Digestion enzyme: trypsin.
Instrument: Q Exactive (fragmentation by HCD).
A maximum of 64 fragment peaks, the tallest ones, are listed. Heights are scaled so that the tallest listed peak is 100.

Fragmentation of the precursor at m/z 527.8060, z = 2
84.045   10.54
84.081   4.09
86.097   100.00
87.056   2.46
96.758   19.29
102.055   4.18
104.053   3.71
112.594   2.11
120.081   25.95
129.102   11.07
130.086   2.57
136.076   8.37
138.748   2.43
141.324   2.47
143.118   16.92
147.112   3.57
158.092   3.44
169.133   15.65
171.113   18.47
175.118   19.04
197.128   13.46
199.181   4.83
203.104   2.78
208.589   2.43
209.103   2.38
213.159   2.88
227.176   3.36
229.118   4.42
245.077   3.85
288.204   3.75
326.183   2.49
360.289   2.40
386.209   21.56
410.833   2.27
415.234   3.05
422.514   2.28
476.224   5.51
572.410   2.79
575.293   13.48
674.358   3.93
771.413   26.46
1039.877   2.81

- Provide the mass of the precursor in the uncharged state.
  Evaluating 2 × (m/z − 1.00728) gives 1053.597 Da.

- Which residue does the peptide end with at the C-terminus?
  Arginine, R.

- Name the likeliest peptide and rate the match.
  * GILPVVWDR	almost certain, 99%

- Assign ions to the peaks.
  imm L/I = 86.097, a2 = 143.118, y1-NH3 = 158.092, PV-CO internal = 169.133, b2 = 171.113, y1 = 175.118, PV internal = 197.128, IL-CO internal = 199.181, IL internal = 227.176, y6^2 = 386.209, y3 = 476.224, y4 = 575.293, y5 = 674.358, y6 = 771.413

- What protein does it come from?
  Translocon-associated protein subunit beta (TRIADDRAFT_61383, B3SAU5, Trichoplax adhaerens), residues 57 to 65.

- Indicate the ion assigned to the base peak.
  m/z 86.097, ion imm L/I, the immonium ion of leucine or isoleucine.